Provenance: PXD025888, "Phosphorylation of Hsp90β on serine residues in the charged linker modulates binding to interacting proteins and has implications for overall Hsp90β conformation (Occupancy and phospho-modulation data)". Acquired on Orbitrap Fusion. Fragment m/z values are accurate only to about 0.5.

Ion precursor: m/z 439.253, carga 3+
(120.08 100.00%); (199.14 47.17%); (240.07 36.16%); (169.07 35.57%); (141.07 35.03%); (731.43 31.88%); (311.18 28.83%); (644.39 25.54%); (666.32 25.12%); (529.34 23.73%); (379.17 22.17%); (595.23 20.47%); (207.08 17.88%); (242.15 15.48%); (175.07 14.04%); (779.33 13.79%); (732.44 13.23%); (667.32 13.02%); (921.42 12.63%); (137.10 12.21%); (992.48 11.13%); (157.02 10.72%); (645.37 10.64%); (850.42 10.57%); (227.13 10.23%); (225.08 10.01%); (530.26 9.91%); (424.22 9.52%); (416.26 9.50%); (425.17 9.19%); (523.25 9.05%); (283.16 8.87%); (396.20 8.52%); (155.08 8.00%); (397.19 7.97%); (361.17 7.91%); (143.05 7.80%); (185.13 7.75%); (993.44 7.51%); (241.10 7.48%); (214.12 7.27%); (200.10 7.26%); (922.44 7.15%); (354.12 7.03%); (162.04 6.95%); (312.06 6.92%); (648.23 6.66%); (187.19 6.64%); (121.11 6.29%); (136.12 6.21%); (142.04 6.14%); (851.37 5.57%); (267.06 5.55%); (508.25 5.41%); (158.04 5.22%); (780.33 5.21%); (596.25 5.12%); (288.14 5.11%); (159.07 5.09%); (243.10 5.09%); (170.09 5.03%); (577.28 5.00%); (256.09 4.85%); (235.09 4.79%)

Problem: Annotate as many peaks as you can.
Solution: y1-H2O = 137.10, y1 = 155.08, a2 = 199.14, y2-NH3 = 225.08, b2 = 227.13, y2 = 242.15, y3 = 379.17, y4 = 508.25, y5-H2O = 577.28, y5 = 595.23, y5 iso1 = 596.25, y6-H2O = 648.23, y6 = 666.32, y6 iso1 = 667.32, y7 = 779.33, y7 iso1 = 780.33, y8 = 850.42, y8 iso1 = 851.37, y9 = 921.42, y9 iso1 = 922.44, y10 = 992.48, y10 iso1 = 993.44

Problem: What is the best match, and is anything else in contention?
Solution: ILPAAALASEHSK(+8) (confident)

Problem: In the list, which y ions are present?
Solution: y1, y2, y3, y4, y5, y6, y7, y8, y9 and y10.

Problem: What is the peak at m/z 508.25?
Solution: Peak at m/z 508.25, assigned y4: the last 4 residues (EHSK), charge 1+.